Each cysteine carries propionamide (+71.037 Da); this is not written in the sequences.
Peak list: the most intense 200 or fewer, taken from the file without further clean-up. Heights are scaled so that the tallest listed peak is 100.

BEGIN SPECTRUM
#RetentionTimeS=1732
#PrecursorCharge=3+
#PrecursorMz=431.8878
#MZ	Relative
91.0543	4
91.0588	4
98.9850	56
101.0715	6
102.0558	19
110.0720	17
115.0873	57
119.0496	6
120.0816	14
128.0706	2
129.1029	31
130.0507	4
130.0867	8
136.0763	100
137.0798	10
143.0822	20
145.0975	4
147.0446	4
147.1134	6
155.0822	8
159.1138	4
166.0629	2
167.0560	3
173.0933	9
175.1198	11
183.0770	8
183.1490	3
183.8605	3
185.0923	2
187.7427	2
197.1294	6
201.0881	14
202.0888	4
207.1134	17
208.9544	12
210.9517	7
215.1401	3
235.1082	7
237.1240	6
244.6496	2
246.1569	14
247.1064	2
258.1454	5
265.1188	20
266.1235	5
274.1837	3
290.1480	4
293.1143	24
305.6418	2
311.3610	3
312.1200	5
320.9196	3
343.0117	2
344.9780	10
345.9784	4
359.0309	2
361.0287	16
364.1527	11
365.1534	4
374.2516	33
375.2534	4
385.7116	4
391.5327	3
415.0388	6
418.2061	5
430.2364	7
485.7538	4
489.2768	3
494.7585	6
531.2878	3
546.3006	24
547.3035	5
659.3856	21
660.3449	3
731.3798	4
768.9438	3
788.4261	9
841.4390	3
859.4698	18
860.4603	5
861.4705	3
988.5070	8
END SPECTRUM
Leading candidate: AAYEAELGDARK (very high, 99%)
PTMs: none
Elemental formula: C55H88N16O20
Precursor mass error: +4.2 ppm
Share of listed intensity explained: 62%
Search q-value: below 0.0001
Protein match: Prelamin-A/C (LMNA, P02545)
Peak labels:
m/z 147.1134: y1
m/z 374.2516: y3
m/z 489.2768: y4
m/z 546.3006: y5
m/z 659.3856: y6
m/z 788.4261: y7
m/z 859.4698: y8
m/z 430.2364: y8++
m/z 988.5070: y9
m/z 494.7585: y9++
m/z 143.0822: b2
m/z 129.1029: y1-H2O
m/z 130.0867: y1-NH3
m/z 385.7116: y7-H2O++
m/z 485.7538: y9-H2O++
m/z 115.0873: a2
m/z 173.0933: internal EA-CO
m/z 183.0770: internal EA-H2O
m/z 201.0881: internal EA
m/z 207.1134: internal AY-CO
m/z 235.1082: internal AY
m/z 265.1188: internal YE-CO
m/z 293.1143: internal YE
m/z 364.1527: internal AYE
m/z 102.0558: immonium E
m/z 136.0763: immonium Y
m/z 137.0798: immonium Y isotope
m/z 266.1235: internal YE-CO isotope
m/z 365.1534: internal AYE isotope
m/z 375.2534: y3 isotope
m/z 547.3035: y5 isotope

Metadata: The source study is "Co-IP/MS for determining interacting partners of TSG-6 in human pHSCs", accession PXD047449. organism=Homo sapiens. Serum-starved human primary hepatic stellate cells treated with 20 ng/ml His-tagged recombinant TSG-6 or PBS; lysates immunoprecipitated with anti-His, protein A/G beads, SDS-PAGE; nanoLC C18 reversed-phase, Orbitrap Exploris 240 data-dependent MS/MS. Conditions of this sample: material: primary hepatic stellate cells; treatment: recombinant His-tagged TSG-6; time: 2 h; extract: anti-His tag co-immunoprecipitation. Peptides were generated by digestion with trypsin. Fragmentation by HCD.